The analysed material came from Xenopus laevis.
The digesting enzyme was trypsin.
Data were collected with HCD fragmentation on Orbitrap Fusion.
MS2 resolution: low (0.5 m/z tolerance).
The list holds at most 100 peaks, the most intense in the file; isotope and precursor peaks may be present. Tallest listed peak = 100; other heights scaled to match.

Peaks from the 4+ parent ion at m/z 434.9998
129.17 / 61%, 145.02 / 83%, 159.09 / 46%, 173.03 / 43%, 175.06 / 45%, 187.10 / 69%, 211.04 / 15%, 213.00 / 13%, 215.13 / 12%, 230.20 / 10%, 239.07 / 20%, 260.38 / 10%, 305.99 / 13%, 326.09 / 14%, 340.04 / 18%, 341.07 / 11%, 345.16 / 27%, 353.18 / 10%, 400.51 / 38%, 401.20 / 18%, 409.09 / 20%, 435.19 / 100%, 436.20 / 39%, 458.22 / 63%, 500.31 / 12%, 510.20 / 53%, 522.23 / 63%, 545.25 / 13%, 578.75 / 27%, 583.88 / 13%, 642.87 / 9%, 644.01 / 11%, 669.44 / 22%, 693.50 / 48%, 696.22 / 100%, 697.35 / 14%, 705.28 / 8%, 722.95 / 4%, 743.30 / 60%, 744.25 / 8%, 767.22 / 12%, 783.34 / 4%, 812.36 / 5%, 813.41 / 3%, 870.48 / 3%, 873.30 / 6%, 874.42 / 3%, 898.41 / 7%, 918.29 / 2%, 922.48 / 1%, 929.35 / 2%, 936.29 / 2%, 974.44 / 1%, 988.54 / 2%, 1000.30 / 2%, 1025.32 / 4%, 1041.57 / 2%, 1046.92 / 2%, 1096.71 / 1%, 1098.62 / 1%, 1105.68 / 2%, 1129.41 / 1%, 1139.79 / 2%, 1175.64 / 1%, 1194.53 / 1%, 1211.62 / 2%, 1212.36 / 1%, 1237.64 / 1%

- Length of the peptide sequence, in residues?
  The peptide is 15 residues long.

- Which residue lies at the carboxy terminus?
  Arginine (R)

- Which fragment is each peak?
  y1 = 175.06, y3 = 345.16, y3²⁺ = 173.03, y7²⁺ = 400.51, y8²⁺ = 458.22, y8³⁺ = 305.99, y9²⁺ = 522.23, y10²⁺ = 578.75, y11²⁺ = 642.87, y12²⁺ = 693.50, y13³⁺ = 500.31, b2 = 239.07, y7-NH3 = 783.34, y8-NH3 = 898.41, a2 = 211.04

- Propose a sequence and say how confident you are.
  * HTITQIKDAIRDGLR [secure, 99%]

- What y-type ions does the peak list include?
  y1, y3, y7, y8, y9, y10, y11, y12 and y13.

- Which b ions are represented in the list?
  b2.

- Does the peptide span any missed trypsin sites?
  The number of missed sites is 2: after K7 and R11.